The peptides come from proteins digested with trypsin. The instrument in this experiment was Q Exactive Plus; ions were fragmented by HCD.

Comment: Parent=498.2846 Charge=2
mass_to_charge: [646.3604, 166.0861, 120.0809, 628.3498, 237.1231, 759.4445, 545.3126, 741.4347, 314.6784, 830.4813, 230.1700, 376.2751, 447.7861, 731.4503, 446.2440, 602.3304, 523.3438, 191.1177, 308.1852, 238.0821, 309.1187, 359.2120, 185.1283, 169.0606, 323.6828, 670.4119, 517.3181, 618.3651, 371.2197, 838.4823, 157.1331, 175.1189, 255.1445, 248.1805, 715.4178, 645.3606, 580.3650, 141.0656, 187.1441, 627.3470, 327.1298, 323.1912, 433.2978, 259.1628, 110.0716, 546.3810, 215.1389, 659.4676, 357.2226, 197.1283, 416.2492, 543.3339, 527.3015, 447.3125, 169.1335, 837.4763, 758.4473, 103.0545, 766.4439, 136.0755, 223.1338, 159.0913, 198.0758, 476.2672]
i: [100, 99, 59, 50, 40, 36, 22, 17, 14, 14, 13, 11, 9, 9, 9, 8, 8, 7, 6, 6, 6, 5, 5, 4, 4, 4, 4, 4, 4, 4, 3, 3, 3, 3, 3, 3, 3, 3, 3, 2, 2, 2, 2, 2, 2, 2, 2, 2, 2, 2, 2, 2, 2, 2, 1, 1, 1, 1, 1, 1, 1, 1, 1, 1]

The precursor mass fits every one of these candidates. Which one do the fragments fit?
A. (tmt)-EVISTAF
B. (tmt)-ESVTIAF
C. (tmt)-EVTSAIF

Best fit: B
Match counts for b and y ions: 5 for A, 8 for B and 4 for C.

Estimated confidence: secure, 99%
Annotated peaks:
y1+ 166.0861
y2+ 237.1231
b1+ 359.2120
b2+ 446.2440
b3+ 545.3126
b4+ 646.3604
b5+ 759.4445
b6+ 830.4813
b3-H2O+ 527.3015
b4-H2O+ 628.3498
b5-H2O+ 741.4347
a3+ 517.3181
a4+ 618.3651
a5+ 731.4503
int IA-CO 157.1331
int IA 185.1283
int TI-CO 187.1441
int TI-H2O 197.1283
int TI 215.1389
imm F 120.0809
cleaved tag 230.1700